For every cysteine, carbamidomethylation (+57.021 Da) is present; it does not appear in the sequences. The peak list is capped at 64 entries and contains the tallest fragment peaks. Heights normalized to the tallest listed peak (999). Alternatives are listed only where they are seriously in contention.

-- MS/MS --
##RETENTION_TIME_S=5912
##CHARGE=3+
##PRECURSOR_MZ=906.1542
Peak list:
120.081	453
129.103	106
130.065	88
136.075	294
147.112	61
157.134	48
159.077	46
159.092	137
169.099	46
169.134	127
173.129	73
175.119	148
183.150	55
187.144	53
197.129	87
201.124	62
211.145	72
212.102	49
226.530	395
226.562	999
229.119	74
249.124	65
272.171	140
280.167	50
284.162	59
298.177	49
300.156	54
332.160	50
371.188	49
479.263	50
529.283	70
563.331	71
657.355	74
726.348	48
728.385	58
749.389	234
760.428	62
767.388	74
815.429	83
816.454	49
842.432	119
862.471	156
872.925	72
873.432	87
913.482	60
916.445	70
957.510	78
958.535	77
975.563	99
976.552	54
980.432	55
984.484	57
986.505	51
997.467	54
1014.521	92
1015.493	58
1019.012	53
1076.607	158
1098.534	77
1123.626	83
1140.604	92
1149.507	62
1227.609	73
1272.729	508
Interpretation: GTGKWTAIAALDAGMPVTLIGEAVFAR (prob. 90%)
Modified residues: none
Mass error: -0.4 ppm
Explained intensity: 35%
Bond coverage: 11 of 26
Neutral mass: 2715.441 Da
Order not shown by the fragments: G1-T2, G3-I8, L11-G14, P16-V17, G21-E22, A23-A26
Fragment matches: 175.119 -> y1, 563.331 -> y5, 749.389 -> y7, 862.471 -> y8, 975.563 -> y9, 1076.607 -> y10, 1272.729 -> y12, 159.077 -> b2, 815.429 -> b8, 957.510 -> b10, 479.263 -> b10^2, 657.355 -> b14^2, 958.535 -> y9-NH3, 280.167 -> internal PVT-H2O, 298.177 -> internal PVT, 300.156 -> internal ALD, 120.081 -> imm F, 159.092 -> imm W

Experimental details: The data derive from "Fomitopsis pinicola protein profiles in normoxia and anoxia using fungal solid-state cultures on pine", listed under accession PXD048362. The sample analysed here came from Fomitopsis pinicola. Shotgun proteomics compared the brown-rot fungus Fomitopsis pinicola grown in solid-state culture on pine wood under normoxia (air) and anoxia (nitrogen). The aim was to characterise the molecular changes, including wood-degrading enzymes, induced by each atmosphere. Proteins were subjected to digestion with trypsin. Data were collected on Orbitrap Exploris 480.